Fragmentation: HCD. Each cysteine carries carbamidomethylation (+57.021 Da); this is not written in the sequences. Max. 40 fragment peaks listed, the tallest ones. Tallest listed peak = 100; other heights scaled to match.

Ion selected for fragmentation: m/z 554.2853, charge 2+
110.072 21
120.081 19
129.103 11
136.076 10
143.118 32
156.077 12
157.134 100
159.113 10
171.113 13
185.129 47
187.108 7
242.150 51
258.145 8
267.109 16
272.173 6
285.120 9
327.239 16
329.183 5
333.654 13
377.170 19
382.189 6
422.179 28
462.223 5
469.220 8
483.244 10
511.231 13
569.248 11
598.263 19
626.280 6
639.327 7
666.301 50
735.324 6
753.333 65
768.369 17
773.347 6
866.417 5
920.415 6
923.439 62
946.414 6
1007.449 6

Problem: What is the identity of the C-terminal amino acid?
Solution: Histidine (H)

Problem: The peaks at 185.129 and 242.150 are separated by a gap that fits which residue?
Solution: Gap: 57.021 | Match: glycine (G) | Residue mass: 57.021

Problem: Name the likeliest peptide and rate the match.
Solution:
- ALGISPFHEH (99%)

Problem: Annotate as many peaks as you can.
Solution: 110.072 = immonium H, 120.081 = immonium F, 143.118 = int LG-CO, 156.077 = y(1), 157.134 = a(2), 171.113 = int LG, 185.129 = b(2), 242.150 = b(3), 258.145 = int GIS, 267.109 = y(2)-H2O, 285.120 = y(2), 333.654 = y(5)^2+, 377.170 = y(6)^2+, 382.189 = int PFH, 422.179 = y(3), 462.223 = y(8)^2+, 469.220 = int SPFH, 511.231 = int PFHE, 569.248 = y(4), 666.301 = y(5), 735.324 = y(6)-H2O, 753.333 = y(6), 866.417 = y(7), 923.439 = y(8)

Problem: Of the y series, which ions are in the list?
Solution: y1, y2, y3, y4, y5, y6, y7 and y8.

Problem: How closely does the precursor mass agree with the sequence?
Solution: The computed m/z is 554.2827; the error is therefore +4.6 ppm.

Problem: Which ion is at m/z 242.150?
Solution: At m/z 242.150 the ion is b(3), which denotes the first 3 residues (ALG), charge 1+.